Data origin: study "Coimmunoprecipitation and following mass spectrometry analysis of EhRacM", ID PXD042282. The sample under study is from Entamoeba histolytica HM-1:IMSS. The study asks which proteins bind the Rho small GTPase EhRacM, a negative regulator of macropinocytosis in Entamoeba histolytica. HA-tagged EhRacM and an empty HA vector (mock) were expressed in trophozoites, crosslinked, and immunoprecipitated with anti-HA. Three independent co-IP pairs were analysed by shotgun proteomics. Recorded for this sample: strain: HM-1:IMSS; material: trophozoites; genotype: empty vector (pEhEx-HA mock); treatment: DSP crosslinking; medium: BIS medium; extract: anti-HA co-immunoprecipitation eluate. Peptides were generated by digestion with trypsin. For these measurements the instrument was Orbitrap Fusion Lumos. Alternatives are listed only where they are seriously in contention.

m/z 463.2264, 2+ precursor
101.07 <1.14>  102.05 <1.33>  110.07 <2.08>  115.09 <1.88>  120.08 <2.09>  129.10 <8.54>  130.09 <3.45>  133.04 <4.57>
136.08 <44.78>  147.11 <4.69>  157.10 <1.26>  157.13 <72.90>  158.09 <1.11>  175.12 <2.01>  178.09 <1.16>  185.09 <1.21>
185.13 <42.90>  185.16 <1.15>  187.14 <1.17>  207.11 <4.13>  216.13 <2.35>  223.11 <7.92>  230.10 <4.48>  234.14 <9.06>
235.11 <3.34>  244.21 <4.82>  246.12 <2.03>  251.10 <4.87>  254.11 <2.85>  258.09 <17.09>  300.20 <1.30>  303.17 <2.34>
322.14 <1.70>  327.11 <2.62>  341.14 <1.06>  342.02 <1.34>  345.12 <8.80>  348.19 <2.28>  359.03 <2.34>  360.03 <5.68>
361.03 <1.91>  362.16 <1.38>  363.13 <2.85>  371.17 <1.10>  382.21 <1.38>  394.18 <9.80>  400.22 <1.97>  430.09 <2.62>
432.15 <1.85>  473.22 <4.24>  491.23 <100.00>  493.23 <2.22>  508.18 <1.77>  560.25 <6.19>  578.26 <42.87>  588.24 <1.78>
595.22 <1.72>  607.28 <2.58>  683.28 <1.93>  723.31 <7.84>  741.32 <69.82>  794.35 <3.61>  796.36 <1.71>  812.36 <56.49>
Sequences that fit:
1. IAYSPC(+57.02)SK, 99%
Modifications: carbamidomethylation on C6
Chemical formula: C40H64N10O13S
Precursor error: +0.8 ppm
Bonds covered: 7 of 7
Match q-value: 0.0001
Neutral mass: 924.438 Da
Fragment matches:
mz,ion
129.10,y(1)-H2O
130.09,y(1)-NH3
133.04,imm. C(cam)
136.08,imm. Y
147.11,y(1)
157.10,int. SP-CO
157.13,a(2)
185.09,int. SP
185.13,b(2)
207.11,int. AY-CO
216.13,y(2)-H2O
223.11,int. YS-CO
230.10,int. PC(+57.02)-CO
234.14,y(2)
235.11,int. AY
246.12,y(4)++
251.10,int. YS
258.09,int. PC(+57.02)
322.14,int. AYS
327.11,int. SPC(+57.02)-H2O
345.12,int. SPC(+57.02)
348.19,b(3)
362.16,y(6)-H2O++
371.17,y(6)++
394.18,y(3)
432.15,int. SPC(+57.02)S
473.22,y(4)-H2O
491.23,y(4)
508.18,int. YSPC(+57.02)
560.25,y(5)-H2O
578.26,y(5)
723.31,y(6)-H2O
741.32,y(6)
794.35,y(7)-H2O
812.36,y(7)